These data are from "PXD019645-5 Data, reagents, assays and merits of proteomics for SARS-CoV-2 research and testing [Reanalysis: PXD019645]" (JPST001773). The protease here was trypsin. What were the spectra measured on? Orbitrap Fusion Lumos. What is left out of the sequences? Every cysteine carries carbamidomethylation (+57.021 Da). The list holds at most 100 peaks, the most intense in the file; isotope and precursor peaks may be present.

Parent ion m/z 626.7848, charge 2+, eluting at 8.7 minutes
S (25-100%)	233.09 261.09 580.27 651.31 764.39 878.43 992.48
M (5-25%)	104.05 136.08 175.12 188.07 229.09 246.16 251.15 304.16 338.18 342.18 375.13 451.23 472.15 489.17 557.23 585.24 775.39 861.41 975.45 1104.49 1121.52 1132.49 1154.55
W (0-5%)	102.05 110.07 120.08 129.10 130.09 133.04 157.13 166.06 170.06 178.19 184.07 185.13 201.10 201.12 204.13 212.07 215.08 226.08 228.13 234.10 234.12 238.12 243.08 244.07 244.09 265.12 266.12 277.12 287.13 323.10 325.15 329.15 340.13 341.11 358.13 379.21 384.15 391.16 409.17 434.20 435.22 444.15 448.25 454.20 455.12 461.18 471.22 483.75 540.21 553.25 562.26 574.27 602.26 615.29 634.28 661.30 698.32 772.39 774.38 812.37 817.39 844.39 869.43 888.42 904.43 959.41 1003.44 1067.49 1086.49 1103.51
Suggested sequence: MENNLAEFER
Chance of being right: 0.99
Lower-ranked matches: none in contention
Modified residues: none; Elemental formula: C52H81N15O19S; Theoretical neutral mass: 1251.5554 Da; Precursor mass error: -0.3 ppm; Share of listed intensity explained: 73%; Cleavages seen: 9 of 9; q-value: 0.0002; Residues whose order the peaks leave open: none
Matched peaks: 102.05 [imm. E], 104.05 [imm. M], 120.08 [imm. F], 157.13 [int. LA-CO], 175.12 [y1], 185.13 [int. LA], 201.10 [int. NN-CO], 226.08 [int. EN-H2O], 228.13 [int. NL], 229.09 [int. NN], 233.09 [a2], 234.10 [a2 13C], 243.08 [b2-H2O], 244.09 [int. EN], 261.09 [b2], 277.12 [int. EF], 287.13 [y2-NH3], 304.16 [y2], 340.13 [int. ENN-H2O], 342.18 [int. NNL], 358.13 [int. ENN], 375.13 [b3], 434.20 [y3-NH3], 451.23 [y3], 461.18 [a4], 471.22 [int. ENNL], 472.15 [b4-NH3], 489.17 [b4], 562.26 [y4-H2O], 574.27 [a5], 580.27 [y4], 585.24 [b5-NH3], 602.26 [b5], 634.28 [y5-NH3], 651.31 [y5], 764.39 [y6], 861.41 [y7-NH3], 878.43 [y7], 975.45 [y8-NH3], 992.48 [y8], 1103.51 [y9-H2O], 1104.49 [y9-NH3], 1121.52 [y9]